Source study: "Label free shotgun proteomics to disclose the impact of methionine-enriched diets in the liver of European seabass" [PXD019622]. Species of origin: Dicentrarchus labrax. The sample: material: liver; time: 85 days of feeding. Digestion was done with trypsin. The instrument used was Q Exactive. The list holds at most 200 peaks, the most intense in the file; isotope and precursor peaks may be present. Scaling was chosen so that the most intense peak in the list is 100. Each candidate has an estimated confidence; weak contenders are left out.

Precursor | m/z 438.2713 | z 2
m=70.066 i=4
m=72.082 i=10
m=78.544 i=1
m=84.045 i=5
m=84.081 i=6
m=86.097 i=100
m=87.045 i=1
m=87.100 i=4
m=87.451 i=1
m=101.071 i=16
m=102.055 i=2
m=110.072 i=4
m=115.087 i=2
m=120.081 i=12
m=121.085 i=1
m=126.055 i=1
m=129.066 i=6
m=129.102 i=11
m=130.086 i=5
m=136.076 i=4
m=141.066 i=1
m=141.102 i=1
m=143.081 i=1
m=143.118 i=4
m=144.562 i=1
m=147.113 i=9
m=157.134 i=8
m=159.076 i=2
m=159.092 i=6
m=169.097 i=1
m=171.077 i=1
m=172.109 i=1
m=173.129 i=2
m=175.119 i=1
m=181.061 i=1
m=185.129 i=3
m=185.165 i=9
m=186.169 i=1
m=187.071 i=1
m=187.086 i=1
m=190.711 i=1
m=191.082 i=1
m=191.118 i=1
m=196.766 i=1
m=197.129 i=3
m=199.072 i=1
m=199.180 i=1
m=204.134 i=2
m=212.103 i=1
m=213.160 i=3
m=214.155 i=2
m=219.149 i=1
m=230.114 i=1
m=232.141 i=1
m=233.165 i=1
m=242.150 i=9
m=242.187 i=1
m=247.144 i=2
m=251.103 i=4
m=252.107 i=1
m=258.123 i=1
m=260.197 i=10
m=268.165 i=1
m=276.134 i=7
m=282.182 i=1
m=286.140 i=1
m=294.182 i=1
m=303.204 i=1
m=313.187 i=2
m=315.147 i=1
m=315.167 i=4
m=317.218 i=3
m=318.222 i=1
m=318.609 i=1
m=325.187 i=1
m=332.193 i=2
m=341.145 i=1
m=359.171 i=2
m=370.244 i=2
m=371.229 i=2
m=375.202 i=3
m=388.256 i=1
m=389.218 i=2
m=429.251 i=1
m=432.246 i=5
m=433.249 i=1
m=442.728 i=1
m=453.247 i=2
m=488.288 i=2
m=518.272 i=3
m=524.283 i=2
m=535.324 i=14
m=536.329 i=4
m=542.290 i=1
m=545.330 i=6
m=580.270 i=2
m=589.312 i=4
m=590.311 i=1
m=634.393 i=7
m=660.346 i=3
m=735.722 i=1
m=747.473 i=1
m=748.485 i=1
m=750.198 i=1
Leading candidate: GALVFQLK
Certainty: firm, 99%
Modified residues: none | Chemical formula: C42H70N10O10 | Calculated monoisotopic mass: 874.5276 Da | Explained intensity: 69% | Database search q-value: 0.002 | Precursor neutral mass: 874.528 Da | Order taken from the database: G1-A2
Annotated peaks: 72.082 imm(V); 84.045 imm(Q-NH3); 84.081 imm(K-NH3); 86.097 imm(L/I); 87.100 imm(L/I) isotope; 101.071 a2; 120.081 imm(F); 121.085 imm(F) isotope; 129.066 b2; 129.102 y1-H2O; 130.086 y1-NH3; 147.113 y1; 157.134 int(AL-CO); 185.129 int(AL); 185.165 int(LV-CO); 186.169 int(LV-CO) isotope; 213.160 int(LV); 214.155 a3; 219.149 int(VF-CO); 242.150 b3; 242.187 y2-H2O; 247.144 int(VF); 260.197 y2; 268.165 y4^2; 276.134 int(FQ); 370.244 y3-H2O; 371.229 y3-NH3; 375.202 int(VFQ); 388.256 y3; 389.218 int(FQL); 488.288 b5; 535.324 y4; 536.329 y4 isotope; 634.393 y5; 747.473 y6